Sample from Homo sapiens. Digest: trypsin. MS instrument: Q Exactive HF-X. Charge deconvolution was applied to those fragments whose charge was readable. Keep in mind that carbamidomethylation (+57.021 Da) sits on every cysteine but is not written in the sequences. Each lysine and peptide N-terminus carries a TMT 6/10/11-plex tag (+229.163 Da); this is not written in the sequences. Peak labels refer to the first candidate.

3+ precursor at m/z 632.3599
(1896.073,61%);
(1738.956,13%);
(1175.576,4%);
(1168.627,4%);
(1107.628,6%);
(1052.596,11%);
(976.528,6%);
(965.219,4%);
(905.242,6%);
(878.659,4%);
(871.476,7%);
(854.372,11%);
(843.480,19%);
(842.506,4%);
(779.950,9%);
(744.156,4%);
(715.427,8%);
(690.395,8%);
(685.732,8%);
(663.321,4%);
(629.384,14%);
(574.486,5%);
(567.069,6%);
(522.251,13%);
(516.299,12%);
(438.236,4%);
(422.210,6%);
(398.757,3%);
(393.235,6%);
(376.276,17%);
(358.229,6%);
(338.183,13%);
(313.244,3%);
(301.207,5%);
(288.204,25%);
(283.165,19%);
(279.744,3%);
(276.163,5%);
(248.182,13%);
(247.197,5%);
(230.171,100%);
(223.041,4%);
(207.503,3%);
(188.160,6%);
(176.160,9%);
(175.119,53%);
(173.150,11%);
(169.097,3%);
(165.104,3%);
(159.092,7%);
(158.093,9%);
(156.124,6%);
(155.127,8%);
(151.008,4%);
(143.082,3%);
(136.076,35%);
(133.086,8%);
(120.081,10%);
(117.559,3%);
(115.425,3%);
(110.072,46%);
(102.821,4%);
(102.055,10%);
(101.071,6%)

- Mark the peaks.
  101.07 -> imm(Q); 102.06 -> imm(E); 136.08 -> imm(Y); 158.09 -> y1-17; 175.12 -> y1; 230.17 -> tag ion; 301.21 -> b1; 338.18 -> y2; 516.30 -> b3; 629.38 -> b4; 690.40 -> y9^2+; 843.48 -> b6; 1052.60 -> y6

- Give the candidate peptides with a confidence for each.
  ASQLVDVEKEYR
Assignment confidence: 0.99
Alternatives: none

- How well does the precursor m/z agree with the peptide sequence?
  With a calculated m/z of 632.3595, the error comes to +0.7 ppm.

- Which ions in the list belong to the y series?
  y1, y2, y6 and y9.

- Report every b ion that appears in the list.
  b1, b3, b4 and b6.

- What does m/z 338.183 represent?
  Identity of m/z 338.183: y2 - the last 2 residues (YR), charge 1+.